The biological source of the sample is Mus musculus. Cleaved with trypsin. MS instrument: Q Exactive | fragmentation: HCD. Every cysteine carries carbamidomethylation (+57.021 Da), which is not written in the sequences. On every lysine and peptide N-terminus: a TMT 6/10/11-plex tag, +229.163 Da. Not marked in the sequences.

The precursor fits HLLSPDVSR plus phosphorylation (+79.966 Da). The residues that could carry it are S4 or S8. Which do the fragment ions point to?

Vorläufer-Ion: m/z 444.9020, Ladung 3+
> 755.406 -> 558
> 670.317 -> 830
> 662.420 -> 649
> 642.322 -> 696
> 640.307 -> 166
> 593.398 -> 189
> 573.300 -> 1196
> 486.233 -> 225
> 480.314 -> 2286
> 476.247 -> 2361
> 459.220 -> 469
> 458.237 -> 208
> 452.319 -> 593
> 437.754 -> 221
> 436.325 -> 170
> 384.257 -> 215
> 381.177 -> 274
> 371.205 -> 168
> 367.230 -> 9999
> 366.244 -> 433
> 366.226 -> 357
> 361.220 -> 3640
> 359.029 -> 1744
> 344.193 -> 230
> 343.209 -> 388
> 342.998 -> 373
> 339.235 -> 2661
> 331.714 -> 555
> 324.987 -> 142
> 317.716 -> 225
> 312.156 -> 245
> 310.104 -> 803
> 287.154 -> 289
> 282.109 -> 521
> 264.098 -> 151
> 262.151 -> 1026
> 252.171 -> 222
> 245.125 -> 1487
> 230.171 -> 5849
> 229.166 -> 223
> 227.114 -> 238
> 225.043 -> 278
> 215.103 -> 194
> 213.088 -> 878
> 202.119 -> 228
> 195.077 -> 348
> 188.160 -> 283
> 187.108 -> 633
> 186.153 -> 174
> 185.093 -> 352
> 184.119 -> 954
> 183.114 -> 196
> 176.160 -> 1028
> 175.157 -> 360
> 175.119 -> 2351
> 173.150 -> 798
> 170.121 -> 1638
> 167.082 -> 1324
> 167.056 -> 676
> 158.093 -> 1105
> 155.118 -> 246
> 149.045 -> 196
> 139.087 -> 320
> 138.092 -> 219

The modification lies on S4, hence HLLS(+79.97)PDVSR. The evidence from y3+ at 361.220, y4+ at 476.247 and y5+ at 573.300 fits S4 and not S8.

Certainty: 0.99
Peak identities: y1-NH3+ at 158.093; y1+ at 175.119; b1++ at 184.119; int. PD-CO at 185.093; int. VS at 187.108; int. PD at 213.088; int. DV at 215.103; intact tag at 230.171; y2-NH3+ at 245.125; y2+ at 262.151; y5++ at 287.154; int. PDV at 312.156; b4-H3PO4++ at 331.714; a1+ at 339.235; y3-H2O+ at 343.209; y3-NH3+ at 344.193; y3+ at 361.220; b1+ at 367.230; b6-H3PO4++ at 437.754; a2+ at 452.319; y4-H2O+ at 458.237; y4-NH3+ at 459.220; y4+ at 476.247; b2+ at 480.314; y5+ at 573.300; b3+ at 593.398; y6-H3PO4+ at 642.322; b4-H3PO4+ at 662.420; y7-H3PO4+ at 755.406